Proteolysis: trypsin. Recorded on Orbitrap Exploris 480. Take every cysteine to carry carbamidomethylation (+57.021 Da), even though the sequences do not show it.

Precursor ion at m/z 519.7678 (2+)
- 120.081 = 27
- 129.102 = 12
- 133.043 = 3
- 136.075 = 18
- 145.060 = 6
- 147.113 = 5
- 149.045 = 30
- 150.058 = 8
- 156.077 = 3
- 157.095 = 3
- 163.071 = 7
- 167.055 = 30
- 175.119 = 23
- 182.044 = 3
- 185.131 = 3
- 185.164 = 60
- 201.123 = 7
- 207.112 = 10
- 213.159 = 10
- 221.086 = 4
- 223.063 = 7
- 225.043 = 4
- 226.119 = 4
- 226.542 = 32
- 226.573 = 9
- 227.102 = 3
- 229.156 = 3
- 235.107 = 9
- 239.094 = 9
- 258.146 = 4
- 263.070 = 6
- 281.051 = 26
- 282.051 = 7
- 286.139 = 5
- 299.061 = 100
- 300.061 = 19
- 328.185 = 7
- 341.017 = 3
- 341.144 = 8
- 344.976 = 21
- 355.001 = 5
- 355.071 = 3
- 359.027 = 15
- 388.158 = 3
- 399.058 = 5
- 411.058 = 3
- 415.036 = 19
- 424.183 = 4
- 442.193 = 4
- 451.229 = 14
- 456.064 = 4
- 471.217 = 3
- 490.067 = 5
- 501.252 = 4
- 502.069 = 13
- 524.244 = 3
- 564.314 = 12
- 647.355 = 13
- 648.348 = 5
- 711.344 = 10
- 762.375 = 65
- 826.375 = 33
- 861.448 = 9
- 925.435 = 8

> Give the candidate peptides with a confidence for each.
LVDM[Oxidation]IFER
Reliability: high
Also possible: none in contention

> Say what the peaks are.
762.375 → y6-CH4SO
185.164 → a2
826.375 → y6
120.081 → imm. F
175.119 → y1
451.229 → y3
564.314 → y4
213.159 → b2
711.344 → y5
861.448 → y7-CH4SO
925.435 → y7
328.185 → b3

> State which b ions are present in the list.
b2 and b3.

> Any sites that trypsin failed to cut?
None present.

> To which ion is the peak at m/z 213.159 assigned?
What appears at m/z 213.159 is b2, namely the first 2 residues (LV), charge 1+.